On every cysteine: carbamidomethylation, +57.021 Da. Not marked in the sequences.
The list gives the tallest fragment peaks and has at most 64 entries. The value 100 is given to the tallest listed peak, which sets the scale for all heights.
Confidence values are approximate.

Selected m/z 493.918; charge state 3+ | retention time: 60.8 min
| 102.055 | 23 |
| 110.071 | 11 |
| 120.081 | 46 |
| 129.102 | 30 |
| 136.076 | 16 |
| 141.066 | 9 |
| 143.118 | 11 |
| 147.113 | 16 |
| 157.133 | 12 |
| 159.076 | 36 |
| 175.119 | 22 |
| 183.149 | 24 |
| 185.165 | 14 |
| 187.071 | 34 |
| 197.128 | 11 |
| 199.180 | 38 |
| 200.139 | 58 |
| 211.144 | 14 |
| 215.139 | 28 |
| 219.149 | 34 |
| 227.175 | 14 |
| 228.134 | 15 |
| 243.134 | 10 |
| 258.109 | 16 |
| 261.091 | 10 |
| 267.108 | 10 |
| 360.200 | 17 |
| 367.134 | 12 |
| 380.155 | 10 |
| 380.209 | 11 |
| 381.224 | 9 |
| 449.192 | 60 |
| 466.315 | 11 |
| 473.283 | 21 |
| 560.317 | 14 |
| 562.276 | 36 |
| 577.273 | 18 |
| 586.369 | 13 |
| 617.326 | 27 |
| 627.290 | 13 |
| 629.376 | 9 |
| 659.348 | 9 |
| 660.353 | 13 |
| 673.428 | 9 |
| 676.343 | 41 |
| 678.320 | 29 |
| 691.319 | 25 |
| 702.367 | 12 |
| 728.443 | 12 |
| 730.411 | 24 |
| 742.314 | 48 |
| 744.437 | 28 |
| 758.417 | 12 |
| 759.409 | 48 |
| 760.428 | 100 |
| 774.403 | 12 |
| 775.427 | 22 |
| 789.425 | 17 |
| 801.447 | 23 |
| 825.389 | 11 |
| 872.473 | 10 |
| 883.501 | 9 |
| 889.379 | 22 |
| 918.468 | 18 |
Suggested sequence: NDHPIVLELGCGR, confident
Modified residues: only the fixed ones | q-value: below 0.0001 | Neutral mass: 1478.732 Da | Order taken from the database: N1-H3, P4-I5, G10-G12
Labelled peaks:
ion	m/z
y(4)	449.19
b(6)	676.34
y(5)	562.28
y(11)-NH3 2+	617.33
y(6)	691.32
imm E	102.06
y(1)	175.12
b(5)	577.27
b(8)	918.47
b(7)	789.43
b(3)	367.13
imm H	110.07

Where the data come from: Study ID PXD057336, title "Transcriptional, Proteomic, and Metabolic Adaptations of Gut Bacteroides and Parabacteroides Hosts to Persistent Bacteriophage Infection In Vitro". The proteins had been digested by trypsin. Precursors were fragmented using HCD; instrument: Orbitrap Exploris 480.